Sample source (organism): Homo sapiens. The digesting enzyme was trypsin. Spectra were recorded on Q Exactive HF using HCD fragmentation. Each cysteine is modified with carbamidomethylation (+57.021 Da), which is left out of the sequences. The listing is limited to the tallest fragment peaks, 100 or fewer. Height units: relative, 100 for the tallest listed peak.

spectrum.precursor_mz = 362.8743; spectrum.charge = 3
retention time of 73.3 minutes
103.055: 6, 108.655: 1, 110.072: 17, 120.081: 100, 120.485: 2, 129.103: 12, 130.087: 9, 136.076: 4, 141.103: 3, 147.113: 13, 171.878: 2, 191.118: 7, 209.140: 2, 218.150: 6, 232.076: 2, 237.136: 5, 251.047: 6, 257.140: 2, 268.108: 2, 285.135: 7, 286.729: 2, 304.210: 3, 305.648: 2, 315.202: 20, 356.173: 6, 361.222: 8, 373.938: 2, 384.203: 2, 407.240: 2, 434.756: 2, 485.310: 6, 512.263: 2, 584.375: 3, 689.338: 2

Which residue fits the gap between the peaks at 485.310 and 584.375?
The match is valine (V): gap 99.065, residue mass 99.068.

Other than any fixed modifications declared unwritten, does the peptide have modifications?
No, there is none to report.

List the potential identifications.
FAFHVGLPAK
Confidence in the match: 99%
Next best: -

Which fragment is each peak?
y_1+ at 147.113, y_2+ at 218.150, y_3+ at 315.202, y_5+ at 485.310, y_6+ at 584.375, y_7++ at 361.222, y_8++ at 434.756, y_1-H2O+ at 129.103, y_1-NH3+ at 130.087, a_2+ at 191.118, internal HV-CO at 209.140, internal HV at 237.136, internal FH-CO at 257.140, internal FH at 285.135, internal AFH at 356.173, internal FHV at 384.203, internal HVGL at 407.240, Imm-H at 110.072, Imm-F at 120.081

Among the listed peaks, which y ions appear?
y1, y2, y3, y5, y6, y7 and y8.